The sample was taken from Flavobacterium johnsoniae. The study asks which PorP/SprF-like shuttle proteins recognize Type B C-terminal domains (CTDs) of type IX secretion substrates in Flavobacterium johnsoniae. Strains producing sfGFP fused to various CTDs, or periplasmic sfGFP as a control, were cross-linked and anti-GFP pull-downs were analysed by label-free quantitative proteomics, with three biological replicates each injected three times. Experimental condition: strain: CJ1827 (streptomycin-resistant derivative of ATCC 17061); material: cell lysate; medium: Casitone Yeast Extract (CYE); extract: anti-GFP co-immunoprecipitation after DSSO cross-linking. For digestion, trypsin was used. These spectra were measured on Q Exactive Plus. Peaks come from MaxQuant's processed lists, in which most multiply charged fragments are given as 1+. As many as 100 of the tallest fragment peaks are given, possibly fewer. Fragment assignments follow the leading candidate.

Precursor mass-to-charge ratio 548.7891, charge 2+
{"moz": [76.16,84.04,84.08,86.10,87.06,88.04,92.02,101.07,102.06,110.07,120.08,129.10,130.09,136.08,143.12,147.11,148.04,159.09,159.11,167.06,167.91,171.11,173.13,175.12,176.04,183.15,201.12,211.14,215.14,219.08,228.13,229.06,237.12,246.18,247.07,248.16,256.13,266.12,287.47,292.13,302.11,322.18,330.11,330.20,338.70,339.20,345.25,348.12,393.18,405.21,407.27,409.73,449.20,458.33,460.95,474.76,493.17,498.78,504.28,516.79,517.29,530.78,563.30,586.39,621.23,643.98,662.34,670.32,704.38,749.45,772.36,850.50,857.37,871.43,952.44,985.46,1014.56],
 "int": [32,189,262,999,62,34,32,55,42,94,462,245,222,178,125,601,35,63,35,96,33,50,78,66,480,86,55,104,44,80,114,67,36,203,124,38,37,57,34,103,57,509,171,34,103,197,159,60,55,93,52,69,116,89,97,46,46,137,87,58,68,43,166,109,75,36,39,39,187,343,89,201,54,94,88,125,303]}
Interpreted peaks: imm L/I at 86.10; y1 at 147.11; b1 at 176.04; y6 at 749.45; imm K-NH3 at 84.08; y1-H2O at 129.10; y1-NH3 at 130.09; y2 at 246.18; y7 at 850.50; imm Q-NH3 at 84.04; imm Y at 136.08; b3-H2O at 330.11; y3 at 345.25; b2 at 247.07; y5 at 586.39; internal-YQ at 292.13; internal-YQI at 405.21; y4 at 458.33; internal-YQIV at 504.28; a2 at 219.08; b5-H2O at 621.23; b2-H2O at 229.06; b3 at 348.12; internal-TYQ at 393.18; imm Q at 101.07; b4-H2O at 493.17; a1 at 148.04
Peptide call: [Formyl]-M[Oxidation]ATYQIVVK (90%)
Modifications: formylation on the N-terminus and oxidation on M1; Backbone bonds with an ion: 8 of 8; Protein's organism: Flavobacterium johnsoniae; Neutral mass: 1095.564 Da